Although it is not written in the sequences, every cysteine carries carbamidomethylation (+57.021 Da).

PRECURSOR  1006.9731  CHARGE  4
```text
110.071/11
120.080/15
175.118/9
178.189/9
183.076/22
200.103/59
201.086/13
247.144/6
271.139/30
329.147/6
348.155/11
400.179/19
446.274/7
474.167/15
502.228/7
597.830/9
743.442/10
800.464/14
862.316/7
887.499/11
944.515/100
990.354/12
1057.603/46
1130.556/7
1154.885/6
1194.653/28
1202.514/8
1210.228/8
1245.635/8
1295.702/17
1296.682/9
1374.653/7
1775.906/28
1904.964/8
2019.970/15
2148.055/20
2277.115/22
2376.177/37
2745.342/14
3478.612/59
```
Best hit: AQAEFPTCDCVEQIVEKDEGPYYTHLGSGPTVASIR - 0.99
Modified residues: only the fixed ones | Precursor mass error: +0.4 ppm | Intensity explained: 88% | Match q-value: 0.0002 | Neutral mass: 4023.863 Da | Residues whose order the peaks leave open: A1-Q2, P6-I14, G20-P21, P30-V32, A33-I35
Explained peaks:
```text
110.071/11 = imm(H)
120.080/15 = imm(F)
175.118/9 = y1
178.189/9 = ?
183.076/22 = b2-NH3
200.103/59 = b2
201.086/13 = internal AE
247.144/6 = ?
271.139/30 = b3
329.147/6 = internal QAE
348.155/11 = internal AEF
400.179/19 = b4
446.274/7 = y4
474.167/15 = internal PTCD
502.228/7 = ?
597.830/9 = y12++
743.442/10 = y7
800.464/14 = y8
862.316/7 = ?
887.499/11 = y9
944.515/100 = y10
990.354/12 = ?
1057.603/46 = y11
1130.556/7 = y21-NH3++
1154.885/6 = ?
1194.653/28 = y12
1202.514/8 = b21++
1210.228/8 = ?
1245.635/8 = ?
1295.702/17 = y13
1296.682/9 = ?
1374.653/7 = ?
1775.906/28 = y17
1904.964/8 = y18
2019.970/15 = y19
2148.055/20 = y20
2277.115/22 = y21
2376.177/37 = y22
2745.342/14 = ?
3478.612/59 = y31
```

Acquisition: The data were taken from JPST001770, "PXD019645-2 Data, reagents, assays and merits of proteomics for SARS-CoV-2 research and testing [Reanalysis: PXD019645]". Digestion protease: trypsin. The instrument in this experiment was Orbitrap Fusion Lumos.